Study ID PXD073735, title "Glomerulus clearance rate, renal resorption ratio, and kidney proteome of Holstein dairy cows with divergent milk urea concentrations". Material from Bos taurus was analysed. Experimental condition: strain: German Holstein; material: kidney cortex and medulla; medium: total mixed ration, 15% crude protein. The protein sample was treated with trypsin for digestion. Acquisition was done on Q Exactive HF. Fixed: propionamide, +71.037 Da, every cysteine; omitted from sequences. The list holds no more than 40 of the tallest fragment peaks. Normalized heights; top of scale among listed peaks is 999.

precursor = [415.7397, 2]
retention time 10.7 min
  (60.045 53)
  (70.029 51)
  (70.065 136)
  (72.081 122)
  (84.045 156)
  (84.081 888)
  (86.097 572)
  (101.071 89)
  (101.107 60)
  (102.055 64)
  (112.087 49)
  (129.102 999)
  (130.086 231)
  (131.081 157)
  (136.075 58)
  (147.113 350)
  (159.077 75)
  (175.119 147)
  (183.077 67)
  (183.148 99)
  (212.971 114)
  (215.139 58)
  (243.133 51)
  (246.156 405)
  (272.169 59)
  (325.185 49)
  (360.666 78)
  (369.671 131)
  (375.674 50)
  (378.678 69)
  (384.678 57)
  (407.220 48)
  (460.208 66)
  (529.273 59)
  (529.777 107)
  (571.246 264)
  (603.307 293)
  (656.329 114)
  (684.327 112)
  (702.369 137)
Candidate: KVLEDAR
Assignment confidence: 95%
Precursor mass error: -1.1 ppm
Bonds covered: 4 of 6
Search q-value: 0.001
Protein: Chromosome 3 C1orf50 homolog (C3H1orf50, F1MZT6)
Position in protein: 103-109
Organism: Bos taurus
Peak identities: [(84.081, "Imm-K-NH3"), (86.097, "Imm-L/I"), (246.156, "y2"), (603.307, "y5"), (84.045, "Imm-E-H2O"), (175.119, "y1"), (702.369, "y6"), (72.081, "Imm-V"), (102.055, "Imm-E"), (101.107, "a1"), (112.087, "Imm-R-NH3"), (407.220, "precursor-NH3++")]